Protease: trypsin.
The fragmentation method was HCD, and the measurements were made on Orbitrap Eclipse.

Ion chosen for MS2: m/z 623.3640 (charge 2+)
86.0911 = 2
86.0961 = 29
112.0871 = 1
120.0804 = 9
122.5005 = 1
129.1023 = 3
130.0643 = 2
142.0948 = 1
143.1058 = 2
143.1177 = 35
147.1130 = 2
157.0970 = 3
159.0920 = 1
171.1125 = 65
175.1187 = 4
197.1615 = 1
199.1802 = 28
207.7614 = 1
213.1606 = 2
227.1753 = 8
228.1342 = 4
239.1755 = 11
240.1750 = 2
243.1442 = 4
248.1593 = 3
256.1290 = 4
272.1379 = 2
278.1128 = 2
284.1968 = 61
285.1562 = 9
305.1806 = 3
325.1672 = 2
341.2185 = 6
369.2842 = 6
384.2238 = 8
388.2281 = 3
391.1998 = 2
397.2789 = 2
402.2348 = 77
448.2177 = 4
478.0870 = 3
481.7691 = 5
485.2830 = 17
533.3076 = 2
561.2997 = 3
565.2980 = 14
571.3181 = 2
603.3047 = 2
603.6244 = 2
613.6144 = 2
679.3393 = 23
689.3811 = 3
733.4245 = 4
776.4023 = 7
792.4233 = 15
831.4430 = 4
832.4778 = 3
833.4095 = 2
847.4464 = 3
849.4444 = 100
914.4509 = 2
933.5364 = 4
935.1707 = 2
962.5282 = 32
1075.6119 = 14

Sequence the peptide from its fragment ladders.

The precursor sits at m/z 623.3640 with charge 2+, so the neutral mass is 1244.713 Da.

y series, read from the C-terminus, beginning at water plus a proton (19.018):
y1 147.1130: +128.0952 = K
y2 248.1593: +101.0463 = T
y3 305.1806: +57.0213 = G
y4 402.2348: +97.0542 = P
y5 565.2980: +163.0632 = Y
y6 679.3393: +114.0413 = N
y7 792.4233: +113.0840 = L/I
y8 849.4444: +57.0211 = G
y9 962.5282: +113.0838 = L/I
y10 1075.6119: +113.0837 = L/I
How far from the last y ion to MH+? 170.11 = possibly A + V, or G + L/I

Reading the b ions from the N-terminus, with a proton (1.007) as the start:
b2 171.1125: +170.1052 = possibly A + V, or G + L/I
b3 284.1968: +113.0843 = L/I
b4 397.2789: +113.0821 = L/I

Combined: [170.1052]LLGLNYPGTK. These steps give only the mass of each gap. Each L may be isoleucine.

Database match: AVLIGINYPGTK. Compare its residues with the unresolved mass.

AV accounts for the 170.1052 gap (calc. 170.106).
Peptide mass: 1244.713 Da (calculated).

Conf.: 99%
Peak identities: {"imm. L/I": 86.0961, "y1-H2O": 129.1023, "a2": 143.1177, "y1": 147.1130, "b2": 171.1125, "int LI-CO": 199.1802, "int VL": 213.1606, "int LI": 227.1753, "int IN": 228.1342, "y2": 248.1593, "int PGT": 256.1290, "int NY": 278.1128, "b3": 284.1968, "int GIN": 285.1562, "y3": 305.1806, "a4": 369.2842, "y4-H2O": 384.2238, "int INY": 391.1998, "b4": 397.2789, "y4": 402.2348, "int GINY": 448.2177, "y9²⁺": 481.7691, "y5": 565.2980, "y6": 679.3393, "y7": 792.4233, "y8-H2O": 831.4430, "y8": 849.4444, "y9": 962.5282, "y10": 1075.6119}